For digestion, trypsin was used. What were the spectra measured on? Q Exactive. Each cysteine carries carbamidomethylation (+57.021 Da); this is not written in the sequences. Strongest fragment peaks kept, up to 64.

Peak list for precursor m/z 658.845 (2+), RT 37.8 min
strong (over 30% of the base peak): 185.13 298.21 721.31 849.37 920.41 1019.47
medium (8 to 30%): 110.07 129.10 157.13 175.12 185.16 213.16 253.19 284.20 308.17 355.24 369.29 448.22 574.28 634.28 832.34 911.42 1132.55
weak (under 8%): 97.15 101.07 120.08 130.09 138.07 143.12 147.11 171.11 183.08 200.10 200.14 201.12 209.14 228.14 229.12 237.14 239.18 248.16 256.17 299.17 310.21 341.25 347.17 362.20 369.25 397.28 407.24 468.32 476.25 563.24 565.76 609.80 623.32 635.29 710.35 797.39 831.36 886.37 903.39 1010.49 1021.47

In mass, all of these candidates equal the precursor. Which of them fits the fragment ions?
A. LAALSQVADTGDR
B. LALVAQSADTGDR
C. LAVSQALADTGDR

Result: B, LALVAQSADTGDR. b and y ions matched in the spectrum: 9 for A, 14 for B and 8 for C.

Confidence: very strong, 99%
Matched peaks:
101.07,imm(Q)
143.12,int(VA-CO)
157.13,a2
171.11,int(VA)
175.12,y1
185.13,b2
185.16,int(LV-CO)
200.10,int(AQ)
213.16,int(LV)
284.20,int(ALV)
298.21,b3
299.17,int(VAQ)
347.17,y3
355.24,int(ALVA)
397.28,b4
448.22,y4
468.32,b5
563.24,y5
634.28,y6
721.31,y7
831.36,y8-H2O
832.34,y8-NH3
849.37,y8
920.41,y9
1019.47,y10
1132.55,y11